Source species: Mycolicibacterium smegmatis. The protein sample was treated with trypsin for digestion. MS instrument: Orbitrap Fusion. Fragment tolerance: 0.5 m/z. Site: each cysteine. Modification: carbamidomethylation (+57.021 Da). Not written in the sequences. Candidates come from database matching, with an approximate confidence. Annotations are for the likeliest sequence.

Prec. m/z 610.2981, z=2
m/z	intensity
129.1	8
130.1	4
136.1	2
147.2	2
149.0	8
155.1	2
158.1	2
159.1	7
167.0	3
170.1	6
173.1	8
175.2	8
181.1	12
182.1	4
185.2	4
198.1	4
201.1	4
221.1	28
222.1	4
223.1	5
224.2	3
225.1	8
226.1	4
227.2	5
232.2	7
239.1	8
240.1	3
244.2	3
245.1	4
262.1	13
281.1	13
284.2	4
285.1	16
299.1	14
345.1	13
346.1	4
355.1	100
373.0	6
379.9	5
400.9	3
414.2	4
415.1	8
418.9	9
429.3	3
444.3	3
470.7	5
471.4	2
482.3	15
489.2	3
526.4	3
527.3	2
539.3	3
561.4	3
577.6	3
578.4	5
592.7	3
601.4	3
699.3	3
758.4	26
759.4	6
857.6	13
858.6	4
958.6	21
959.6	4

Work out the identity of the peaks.
y1 (175.2) | y2 (232.2) | y4 (482.3) | y6 (758.4) | y7 (857.6) | y8 (958.6) | b2 (262.1) | y1-NH3 (158.1) | b2-NH3 (245.1) | b4-H2O (444.3) | b3-H2O or y3 (345.1) | y6 isotope (759.4) | y7 isotope (858.6) | y8 isotope (959.6)

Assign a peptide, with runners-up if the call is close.
NM[Oxidation]TVFEHLGR (prob. 99%)